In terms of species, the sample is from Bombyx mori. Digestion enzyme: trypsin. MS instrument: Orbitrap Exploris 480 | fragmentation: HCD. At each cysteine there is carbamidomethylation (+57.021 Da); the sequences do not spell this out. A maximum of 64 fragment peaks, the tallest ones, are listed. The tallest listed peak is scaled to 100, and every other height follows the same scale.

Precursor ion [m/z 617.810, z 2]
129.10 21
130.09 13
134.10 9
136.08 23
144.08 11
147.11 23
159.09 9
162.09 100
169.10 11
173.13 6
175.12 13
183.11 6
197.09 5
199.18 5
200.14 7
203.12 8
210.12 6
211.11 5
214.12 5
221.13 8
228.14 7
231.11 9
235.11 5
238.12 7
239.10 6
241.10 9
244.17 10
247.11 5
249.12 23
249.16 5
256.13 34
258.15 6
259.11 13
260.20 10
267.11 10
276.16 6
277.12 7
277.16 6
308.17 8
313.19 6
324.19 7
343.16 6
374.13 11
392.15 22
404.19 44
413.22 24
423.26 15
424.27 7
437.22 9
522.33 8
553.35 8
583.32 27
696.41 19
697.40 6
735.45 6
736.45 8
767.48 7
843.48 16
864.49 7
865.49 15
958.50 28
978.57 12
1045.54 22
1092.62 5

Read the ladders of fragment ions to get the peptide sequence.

With a charge of 2+, the precursor at m/z 617.810 amounts to 1233.605 Da as a neutral molecule.

y series, C-terminal end first, starting from the mass of water plus a proton (19.018):
y1 147.11: +128.09 = K
y2 276.16: +129.05 = E
y3 413.22: +137.06 = H
y5 583.32: +170.10 = a gap that could be A + V, or G + L/I
y6 696.41: +113.09 = L/I
y7 843.48: +147.07 = F
y8 958.50: +115.02 = D
y9 1045.54: +87.04 = S
Final y -> MH+: 189.07 = F with the terminal +42.01

b series, read from the N-terminus, starting from a proton (1.007):
b2 277.12: +276.11 = a gap that could be E + F
b3 392.15: +115.03 = D

Combined: (ac)-FSDFL[170.10 Da]HEK. These steps give only the mass of each gap. Any L could be I.

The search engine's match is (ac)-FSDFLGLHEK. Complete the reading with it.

170.10 = GL (calculated 170.106)
The peptide's calculated mass is 1233.603 Da.

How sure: 0.90
Fragment assignments:
y1-H2O	129.10
y1-NH3	130.09
y1	147.11
a1	162.09
a2	249.12
y2-H2O	258.15
b2-H2O	259.11
int(HE)	267.11
y2	276.16
b2	277.12
int(GLH)	308.17
b3-H2O	374.13
b3	392.15
y3	413.22
int(GLHE)	437.22
y5	583.32
y6	696.41
y7	843.48
y8	958.50
y9	1045.54